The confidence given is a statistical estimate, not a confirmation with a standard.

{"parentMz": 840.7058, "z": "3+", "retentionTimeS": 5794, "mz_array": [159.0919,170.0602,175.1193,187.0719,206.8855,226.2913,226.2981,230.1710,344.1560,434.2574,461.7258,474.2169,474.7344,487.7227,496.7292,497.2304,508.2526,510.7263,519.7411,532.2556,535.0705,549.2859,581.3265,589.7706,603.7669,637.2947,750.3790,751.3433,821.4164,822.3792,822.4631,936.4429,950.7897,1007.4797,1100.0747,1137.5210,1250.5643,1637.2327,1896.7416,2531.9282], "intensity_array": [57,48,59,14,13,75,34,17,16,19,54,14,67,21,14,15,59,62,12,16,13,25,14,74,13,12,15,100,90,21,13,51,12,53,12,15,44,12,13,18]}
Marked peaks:
  175.1193 y1
  508.2526 y4
  637.2947 y5
  750.3790 y6
  821.4164 y7
  936.4429 y8
  1007.4797 y9
  1250.5643 y11
  434.2574 b1
  549.2859 b2
  751.3433 b4
  822.3792 b5
  344.1560 y3-NH3
  187.0719 int DA
  159.0919 imm W
Putative IDs:
1. (tmtpro)-EDSDAM(ox)DWNEADALEFGER: good
Modifications: a TMTpro tag on the N-terminus and oxidation on M6
Error: +9.4 ppm
Intensity explained: 49%
Observed mass: 2519.096 Da

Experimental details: The material is from Rattus norvegicus. Recorded for this sample: material: whole brain. The proteins had been digested by trypsin. Precursors were fragmented using HCD; instrument: Orbitrap Fusion.